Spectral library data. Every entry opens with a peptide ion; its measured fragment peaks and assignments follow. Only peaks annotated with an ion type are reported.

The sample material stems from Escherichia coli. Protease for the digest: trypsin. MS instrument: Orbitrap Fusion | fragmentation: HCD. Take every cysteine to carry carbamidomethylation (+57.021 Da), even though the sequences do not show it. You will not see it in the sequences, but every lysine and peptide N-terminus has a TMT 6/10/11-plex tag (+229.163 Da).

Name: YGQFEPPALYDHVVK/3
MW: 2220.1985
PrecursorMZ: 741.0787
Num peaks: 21
110.071 419 immonium H
120.080 135 immonium F
136.075 156 immonium Y
266.149 203 internal PPA
356.242 148 y4^2
376.282 747 y1
379.234 140 internal PPAL
475.350 867 y2
574.418 428 y3
578.319 345 b3
657.324 108 internal PPALYD
684.400 100 y10^2
711.476 175 y4
725.386 306 b4
826.434 175 a5
826.502 176 y5
854.430 999 b5
989.569 94 y6
1119.571 219 b8
1510.744 112 b11
1511.748 181 b11 iso1
Reliability: confident, 99%

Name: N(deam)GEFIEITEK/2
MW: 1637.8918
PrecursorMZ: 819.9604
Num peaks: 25
334.139 34 internal GEF
345.203 999 b1
376.282 294 y1
402.225 35 b2
503.272 63 a3
505.324 132 y2
531.267 150 b3
606.372 278 y3
650.340 80 a4
678.335 187 b4
719.455 177 y4
763.424 62 a5
791.419 151 b5
810.954 114 parent-18^2
848.498 165 y5
892.466 50 a6
920.461 314 b6
961.581 80 y6
1005.549 32 a7
1033.545 149 b7
1108.649 91 y7
1134.592 53 b8
1263.635 73 b9
1276.703 39 y9-18
1294.713 536 y9
Reliability: confident, 99%

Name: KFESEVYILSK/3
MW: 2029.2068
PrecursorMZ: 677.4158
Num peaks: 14
376.281 284 y1
432.279 265 b3^2
463.313 725 y2
540.315 999 b5^2
576.397 846 y3
589.850 872 b6^2
590.352 920 b6^2 iso1
671.381 802 b7^2
689.480 315 y4
727.924 182 b8^2
728.425 301 b8^2 iso1
852.544 316 y5
1079.623 150 b5
1080.627 156 b5 iso1
Reliability: confident, 99%

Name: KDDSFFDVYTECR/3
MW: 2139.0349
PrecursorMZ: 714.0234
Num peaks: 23
120.080 62 immonium F
136.075 57 immonium Y
175.118 107 y1
294.224 57 b1^2
318.122 90 y2-17
335.149 364 y2
351.737 283 b2^2
409.250 879 b3^2
452.766 123 b4^2
526.300 110 b5^2
565.238 82 y4
599.834 83 b6^2
657.348 999 b7^2
706.882 284 b8^2
728.301 111 y5
788.412 49 b9^2
827.370 269 y6
829.933 55 b10-18^2
894.451 59 b11-18^2
942.397 158 y7
1089.464 60 y8
1323.564 199 y10
1438.591 79 y11
Reliability: confident, 99%